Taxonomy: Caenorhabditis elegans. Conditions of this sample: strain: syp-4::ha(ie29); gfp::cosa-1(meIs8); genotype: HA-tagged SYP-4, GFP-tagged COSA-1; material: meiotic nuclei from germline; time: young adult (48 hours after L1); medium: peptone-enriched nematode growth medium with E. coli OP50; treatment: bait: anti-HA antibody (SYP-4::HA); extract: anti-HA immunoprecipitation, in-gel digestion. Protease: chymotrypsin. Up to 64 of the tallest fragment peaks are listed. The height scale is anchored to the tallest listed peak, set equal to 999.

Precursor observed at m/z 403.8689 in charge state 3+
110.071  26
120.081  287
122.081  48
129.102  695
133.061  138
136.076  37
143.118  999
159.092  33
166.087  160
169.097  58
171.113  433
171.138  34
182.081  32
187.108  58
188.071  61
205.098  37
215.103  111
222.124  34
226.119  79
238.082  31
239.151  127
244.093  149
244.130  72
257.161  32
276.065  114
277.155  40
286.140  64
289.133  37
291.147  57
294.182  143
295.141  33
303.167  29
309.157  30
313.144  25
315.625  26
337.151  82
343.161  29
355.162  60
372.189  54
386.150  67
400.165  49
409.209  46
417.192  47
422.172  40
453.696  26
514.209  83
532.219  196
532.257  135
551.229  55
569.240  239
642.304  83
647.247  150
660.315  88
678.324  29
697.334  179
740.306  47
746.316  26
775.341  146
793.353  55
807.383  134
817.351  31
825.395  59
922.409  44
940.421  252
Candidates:
#1 VAVDQKC(cam)DKF, high
Mods: carbamidomethylation on C7
Share of listed intensity explained: 60%
Bond coverage: 8 of 9
Measured neutral mass: 1208.585 Da
Peptide ends: one end was not made by the enzyme
Peak labels:
110.071  26 "?"
120.081  287 "Imm-F"
122.081  48 "?"
129.102  695 "?"
133.061  138 "?"
136.076  37 "?"
143.118  999 "a(2)"
159.092  33 "?"
166.087  160 "y(1)"
169.097  58 "?"
171.113  433 "b(2)"
171.138  34 "?"
182.081  32 "?"
187.108  58 "VD-CO internal"
188.071  61 "?"
205.098  37 "?"
215.103  111 "VD internal"
222.124  34 "?"
226.119  79 "?"
238.082  31 "?"
239.151  127 "?"
244.093  149 "DQ internal"
244.130  72 "DK internal"
257.161  32 "QK internal"
276.065  114 "C(cam)D internal"
277.155  40 "y(2)-NH3"
286.140  64 "AVD internal"
289.133  37 "KC(cam) internal"
291.147  57 "?"
294.182  143 "y(2)"
295.141  33 "?"
303.167  29 "?"
309.157  30 "?"
313.144  25 "?"
315.625  26 "?"
337.151  82 "?"
343.161  29 "VDQ internal"
355.162  60 "?"
372.189  54 "DQK internal"
386.150  67 "?"
400.165  49 "?"
409.209  46 "y(3)"
417.192  47 "QKC(cam) internal"
422.172  40 "?"
453.696  26 "?"
514.209  83 "?"
532.219  196 "DQKC(cam) internal"
532.257  135 "KC(cam)DK internal"
551.229  55 "y(4)-H2O"
569.240  239 "y(4)"
642.304  83 "?"
647.247  150 "?"
660.315  88 "?"
678.324  29 "?"
697.334  179 "y(5)"
740.306  47 "?"
746.316  26 "?"
775.341  146 "?"
793.353  55 "?"
807.383  134 "y(6)-H2O"
817.351  31 "?"
825.395  59 "y(6)"
922.409  44 "y(7)-H2O"
940.421  252 "y(7)"